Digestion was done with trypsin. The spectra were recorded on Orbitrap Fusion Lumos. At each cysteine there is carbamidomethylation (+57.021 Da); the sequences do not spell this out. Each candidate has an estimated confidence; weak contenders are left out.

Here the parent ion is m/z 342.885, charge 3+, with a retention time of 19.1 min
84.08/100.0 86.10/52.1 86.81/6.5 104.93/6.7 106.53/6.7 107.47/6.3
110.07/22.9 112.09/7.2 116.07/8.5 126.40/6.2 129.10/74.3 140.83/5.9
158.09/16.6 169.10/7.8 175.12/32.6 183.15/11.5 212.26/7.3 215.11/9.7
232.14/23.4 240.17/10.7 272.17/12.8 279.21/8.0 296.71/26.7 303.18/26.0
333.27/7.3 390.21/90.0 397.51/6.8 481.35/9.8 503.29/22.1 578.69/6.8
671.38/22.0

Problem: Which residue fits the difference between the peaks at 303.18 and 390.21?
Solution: The peaks are 87.03 apart, matching serine (S) with residue mass 87.03.

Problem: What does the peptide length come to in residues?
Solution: It has 10 residues.

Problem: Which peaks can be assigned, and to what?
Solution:
84.08 imm. K-NH3
86.10 imm. L/I
112.09 imm. R-NH3
158.09 y1-NH3+
169.10 internal PA
175.12 y1+
215.11 y2-NH3+
232.14 y2+
303.18 y3+
390.21 y4+
503.29 y5+
671.38 y7+

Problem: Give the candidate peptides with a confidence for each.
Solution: KVKPALSAGR (very strong)

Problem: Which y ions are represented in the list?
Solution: y1, y2, y3, y4, y5 and y7.

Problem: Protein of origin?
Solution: DNA topoisomerase 1 (topA, A0A2D3L6X6), residues 175 to 184.

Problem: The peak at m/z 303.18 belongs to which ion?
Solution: For m/z 303.18, the assignment is y3+: the last 3 residues (AGR), charge 1+.

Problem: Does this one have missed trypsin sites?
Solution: 1, located after K1.